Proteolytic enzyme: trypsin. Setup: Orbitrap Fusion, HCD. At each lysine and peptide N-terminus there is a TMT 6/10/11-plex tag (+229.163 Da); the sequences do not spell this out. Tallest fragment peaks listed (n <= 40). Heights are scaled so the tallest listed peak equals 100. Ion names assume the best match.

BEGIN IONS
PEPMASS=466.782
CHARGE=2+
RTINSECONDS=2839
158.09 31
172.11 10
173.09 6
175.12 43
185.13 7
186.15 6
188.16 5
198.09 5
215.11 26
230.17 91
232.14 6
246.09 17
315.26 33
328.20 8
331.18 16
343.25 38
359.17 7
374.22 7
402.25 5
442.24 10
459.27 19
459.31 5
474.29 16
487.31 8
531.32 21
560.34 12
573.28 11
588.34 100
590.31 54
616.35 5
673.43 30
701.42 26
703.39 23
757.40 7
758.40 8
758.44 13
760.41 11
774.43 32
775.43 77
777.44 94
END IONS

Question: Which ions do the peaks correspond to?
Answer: 158.09 y(1)-17; 175.12 y(1); 215.11 y(2)-17; 230.17 intact tag; 232.14 y(2); 246.09 internal-MGG; 315.26 a(1); 328.20 y(3)-17; 343.25 b(1); 359.17 internal-MGGL; 402.25 y(4); 442.24 y(5)-17; 459.27 y(5); 474.29 b(2); 531.32 b(3); 560.34 a(4); 573.28 y(6)-17; 588.34 b(4); 590.31 y(6); 673.43 a(5); 701.42 b(5); 758.44 b(6)

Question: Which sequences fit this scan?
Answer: {"IMGGLGR": "firm, 99%"}

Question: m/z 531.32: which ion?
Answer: The m/z 531.32 peak is b(3), meaning the first 3 residues (IMG), charge 1+.